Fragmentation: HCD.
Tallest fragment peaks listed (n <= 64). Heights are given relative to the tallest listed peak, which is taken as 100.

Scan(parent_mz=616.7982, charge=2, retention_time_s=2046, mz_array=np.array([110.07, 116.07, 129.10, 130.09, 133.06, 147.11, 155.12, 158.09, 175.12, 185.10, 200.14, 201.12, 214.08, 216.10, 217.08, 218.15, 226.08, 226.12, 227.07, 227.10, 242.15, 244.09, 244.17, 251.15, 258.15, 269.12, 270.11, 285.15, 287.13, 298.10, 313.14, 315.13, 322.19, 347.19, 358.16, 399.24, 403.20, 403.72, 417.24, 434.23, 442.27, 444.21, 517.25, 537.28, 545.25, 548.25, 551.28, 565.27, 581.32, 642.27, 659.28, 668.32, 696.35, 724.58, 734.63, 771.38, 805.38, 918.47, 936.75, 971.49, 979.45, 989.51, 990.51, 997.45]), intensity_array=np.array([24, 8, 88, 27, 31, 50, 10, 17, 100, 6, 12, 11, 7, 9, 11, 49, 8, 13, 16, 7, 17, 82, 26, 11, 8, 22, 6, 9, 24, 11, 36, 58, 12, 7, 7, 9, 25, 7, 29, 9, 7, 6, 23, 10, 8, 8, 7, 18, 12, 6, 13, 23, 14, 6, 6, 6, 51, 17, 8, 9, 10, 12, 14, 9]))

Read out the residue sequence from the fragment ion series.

For the precursor at m/z 616.7982 in charge state 2+, the neutral mass is 1231.582 Da.

y series, read from the C-terminus, beginning at water plus a proton (19.018):
y1 147.11: +128.09 = K
y2 218.15: +71.04 = A
y3 347.19: +129.04 = E
y4 434.23: +87.04 = S
y6 668.32: +234.09 = a gap that fits A + Y, or F + S (order open)
y7 805.38: +137.06 = H
y8 918.47: +113.09 = L/I
y9 989.51: +71.04 = A
Mass difference, last y ion to MH+: 243.08 = a gap that fits D + Q, or E + N (order open)

For the b series, read from the N-terminus and start from a proton (1.007):
b2 244.09: +243.08 = a gap that fits D + Q, or E + N, or G + W (order open)
b3 315.13: +71.04 = A
b5 565.27: +250.14 = a gap that fits H + L/I (order open)

These steps get as far as [243.08 Da]ALH[234.09 Da]SEAK, leaving the gaps open. Each L may be isoleucine.

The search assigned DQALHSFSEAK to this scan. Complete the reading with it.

243.08 Da is DQ, whose residues add up to 243.086.
234.09 Da is SF, whose residues add up to 234.100.
Its calculated mass is 1231.583 Da, and the precursor gives 1231.582.

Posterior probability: 99%
Fragment annotation:
- 129.10: y1-H2O
- 244.09: b2
- 315.13: b3
- 805.38: y7
- 147.11: y1
- 218.15: y2
- 130.09: y1-NH3
- 403.20: y7++
- 287.13: a3
- 110.07: immonium H
- 668.32: y6
- 565.27: b5
- 918.47: y8
- 227.07: b2-NH3
- 990.51: y9 iso1
- 322.19: int. ALH
- 200.14: y2-H2O
- 989.51: y9
- 217.08: int. SE
- 298.10: b3-NH3
- 201.12: y2-NH3
- 251.15: int. LH
- 537.28: a5
- 997.45: b9-H2O
- 216.10: a2
- 434.23: y4
- 971.49: y9-H2O
- 548.25: b5-NH3
- 226.08: b2-H2O
- 347.19: y3